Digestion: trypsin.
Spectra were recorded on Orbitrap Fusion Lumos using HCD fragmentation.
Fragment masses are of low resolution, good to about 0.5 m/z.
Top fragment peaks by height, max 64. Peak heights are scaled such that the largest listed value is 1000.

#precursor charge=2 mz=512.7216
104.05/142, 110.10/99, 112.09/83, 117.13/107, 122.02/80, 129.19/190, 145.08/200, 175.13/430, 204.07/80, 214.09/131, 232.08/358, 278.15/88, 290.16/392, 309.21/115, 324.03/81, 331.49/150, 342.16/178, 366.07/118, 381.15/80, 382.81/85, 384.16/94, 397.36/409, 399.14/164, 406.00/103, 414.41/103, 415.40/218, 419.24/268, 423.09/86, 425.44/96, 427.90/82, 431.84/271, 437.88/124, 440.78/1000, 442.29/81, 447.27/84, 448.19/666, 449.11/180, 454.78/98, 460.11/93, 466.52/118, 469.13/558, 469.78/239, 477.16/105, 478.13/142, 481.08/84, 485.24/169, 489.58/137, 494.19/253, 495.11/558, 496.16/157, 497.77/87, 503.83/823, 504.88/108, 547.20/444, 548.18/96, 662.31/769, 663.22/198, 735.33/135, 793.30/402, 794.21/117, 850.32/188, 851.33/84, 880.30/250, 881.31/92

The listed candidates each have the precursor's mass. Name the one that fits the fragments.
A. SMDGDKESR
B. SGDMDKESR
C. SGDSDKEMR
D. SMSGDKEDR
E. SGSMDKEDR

E.

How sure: near certain, 99%
Identified fragments: y1 (175.13); y2 (290.16); y3 (419.24); y4 (547.20); y5 (662.31); y6 (793.30); y6²⁺ (397.36); y7 (880.30); y7²⁺ (440.78); y8²⁺ (469.13); b2 (145.08); b3 (232.08); b5 (478.13); b7 (735.33); b8 (850.32); b3-H2O (214.09); b5-H2O (460.11); a2 (117.13); a3 (204.07); p-H2O²⁺ (503.83); immonium M (104.05); y4 isotope (548.18); y5 isotope (663.22); y6 isotope (794.21); b8 isotope (851.33); y7 isotope (881.31)